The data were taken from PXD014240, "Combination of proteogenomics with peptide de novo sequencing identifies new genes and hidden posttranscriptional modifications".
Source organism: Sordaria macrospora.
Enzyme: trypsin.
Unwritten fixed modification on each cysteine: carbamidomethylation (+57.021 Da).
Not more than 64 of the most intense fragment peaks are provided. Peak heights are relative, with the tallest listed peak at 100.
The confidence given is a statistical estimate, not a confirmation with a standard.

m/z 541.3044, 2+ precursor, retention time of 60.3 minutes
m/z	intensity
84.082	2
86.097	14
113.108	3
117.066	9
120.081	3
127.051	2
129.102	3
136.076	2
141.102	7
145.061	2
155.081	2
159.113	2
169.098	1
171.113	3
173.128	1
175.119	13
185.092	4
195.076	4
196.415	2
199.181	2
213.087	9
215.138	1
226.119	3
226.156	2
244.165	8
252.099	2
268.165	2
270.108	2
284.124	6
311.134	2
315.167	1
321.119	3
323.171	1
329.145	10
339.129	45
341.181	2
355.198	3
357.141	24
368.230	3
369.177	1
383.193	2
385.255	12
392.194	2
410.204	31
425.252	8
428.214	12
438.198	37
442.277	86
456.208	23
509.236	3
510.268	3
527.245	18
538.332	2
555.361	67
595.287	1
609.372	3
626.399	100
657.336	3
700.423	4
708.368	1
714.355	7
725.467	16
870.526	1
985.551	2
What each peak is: 175.119 y1, 385.255 y3, 442.277 y4, 555.361 y5, 626.399 y6, 725.467 y7, 213.087 b2, 270.108 b3, 357.141 b4, 456.208 b5, 527.245 b6, 368.230 y3-NH3, 425.252 y4-NH3, 538.332 y5-NH3, 609.372 y6-NH3, 195.076 b2-H2O, 252.099 b3-H2O, 339.129 b4-H2O, 438.198 b5-H2O, 509.236 b6-H2O, 185.092 a2, 329.145 a4, 428.214 a5, 117.066 int. GS-CO, 127.051 int. GS-H2O, 145.061 int. GS, 155.081 int. GP, 171.113 int. VA, 268.165 int. LGP, 315.167 int. GSVA, 86.097 imm. L/I
Rank 1: [-17.0265]-QTGSVALGPLR [secure, 99%]
Modifications: cyclisation to pyroglutamate on the N-terminus | Mass error: +1.4 ppm | Source protein: Exo-1,4-beta-D-glucosaminidase (SMACR_05835, A0A8S8ZJT7) | Observed mass: 1080.594 Da | Stretches of unproven order: Q1-T2, P9-L10